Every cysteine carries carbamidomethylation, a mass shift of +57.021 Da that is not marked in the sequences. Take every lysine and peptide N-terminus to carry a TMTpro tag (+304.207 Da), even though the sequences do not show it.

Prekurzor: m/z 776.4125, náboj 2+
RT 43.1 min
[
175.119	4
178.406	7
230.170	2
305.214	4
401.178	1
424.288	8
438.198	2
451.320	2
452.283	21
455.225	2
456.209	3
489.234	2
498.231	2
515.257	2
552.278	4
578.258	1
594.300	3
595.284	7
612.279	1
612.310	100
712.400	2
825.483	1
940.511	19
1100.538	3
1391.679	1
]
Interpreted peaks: y1 +R 175.119 | y4 +PNE 515.257 | y5 +P 612.310 | y9 1100.538 | b1 +F 452.283 | b3 +PY 712.400 | b4 +L 825.483 | b5 +D 940.511 | y3-NH3 401.178 | y4-NH3 498.231 | y5-H2O 594.300 | y5-NH3 595.284 | a1 424.288 | internal PPNE 438.198 | internal PYLD 489.234 | cleaved tag 305.214
Assignment: FPYLDPPNER (99%)
Bonds covered: 6 of 9
From protein: Probable ATP-dependent RNA helicase DHX40 (DHX40, Q8IX18)
Protein positions: 449-458
Neutral mass: 1550.810 Da
Residues whose order the peaks leave open: P2-Y3, P7-E9

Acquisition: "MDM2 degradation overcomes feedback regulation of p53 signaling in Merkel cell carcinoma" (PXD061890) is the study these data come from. Source species: Homo sapiens. The digestion used trypsin. Acquired on Orbitrap Fusion Lumos with HCD.